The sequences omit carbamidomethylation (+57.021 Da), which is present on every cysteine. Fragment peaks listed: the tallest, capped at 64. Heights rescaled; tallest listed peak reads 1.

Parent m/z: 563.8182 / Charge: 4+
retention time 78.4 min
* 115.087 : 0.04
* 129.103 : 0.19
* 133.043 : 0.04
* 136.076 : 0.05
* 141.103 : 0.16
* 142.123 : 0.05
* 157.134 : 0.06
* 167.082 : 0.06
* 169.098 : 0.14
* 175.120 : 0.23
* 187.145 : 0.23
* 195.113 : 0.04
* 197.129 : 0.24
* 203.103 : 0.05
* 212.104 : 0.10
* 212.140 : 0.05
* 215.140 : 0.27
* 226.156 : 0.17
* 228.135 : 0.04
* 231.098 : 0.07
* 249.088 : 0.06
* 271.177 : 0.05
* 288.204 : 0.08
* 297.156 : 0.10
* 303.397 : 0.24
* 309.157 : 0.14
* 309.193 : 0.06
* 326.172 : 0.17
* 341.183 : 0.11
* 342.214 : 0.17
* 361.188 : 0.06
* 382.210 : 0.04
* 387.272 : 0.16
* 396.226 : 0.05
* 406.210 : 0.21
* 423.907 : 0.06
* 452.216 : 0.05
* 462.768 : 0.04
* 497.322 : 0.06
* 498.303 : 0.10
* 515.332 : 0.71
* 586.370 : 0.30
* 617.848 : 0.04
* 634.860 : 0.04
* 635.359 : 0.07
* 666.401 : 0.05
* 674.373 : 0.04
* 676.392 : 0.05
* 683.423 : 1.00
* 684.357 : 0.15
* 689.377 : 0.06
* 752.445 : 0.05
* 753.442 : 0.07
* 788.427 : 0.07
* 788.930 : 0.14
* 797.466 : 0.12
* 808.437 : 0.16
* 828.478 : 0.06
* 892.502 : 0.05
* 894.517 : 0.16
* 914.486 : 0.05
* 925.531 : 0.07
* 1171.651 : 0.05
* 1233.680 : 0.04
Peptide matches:
* ITEPKDPSKPAPPPNPAQVLR (confidence 0.99)
Molecular formula: C101H166N28O30 | Calculated monoisotopic mass: 2251.2325 Da | Bond coverage: 10 of 20 | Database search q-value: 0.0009 | Precursor neutral mass: 2251.244 Da | Residues the ladder does not order: I1-T2, E3-D6, P7-P13
Assignments: 141.103 (int. PA-CO); 169.098 (int. PA); 175.120 (y1); 187.145 (a2); 195.113 (int. PP); 197.129 (b2-H2O); 203.103 (int. TE-CO); 212.104 (int. PN); 215.140 (b2); 226.156 (int. PK); 228.135 (int. QV); 231.098 (int. TE); 271.177 (y2-NH3); 288.204 (y2); 297.156 (int. PAQ); 309.157 (int. PPN); 326.172 (b3-H2O); 341.183 (int. PKD); 342.214 (y6^2); 387.272 (y3); 396.226 (int. PAQV); 406.210 (int. PPPN); 497.322 (y4-H2O); 498.303 (y4-NH3); 515.332 (y4); 586.370 (y5); 666.401 (y6-NH3); 683.423 (y6); 684.357 (b6); 797.466 (y7); 894.517 (y8)

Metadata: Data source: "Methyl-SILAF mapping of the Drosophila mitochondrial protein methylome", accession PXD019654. The biological source of the sample is Drosophila melanogaster. For digestion, trypsin was used. Peptide fragmentation: HCD.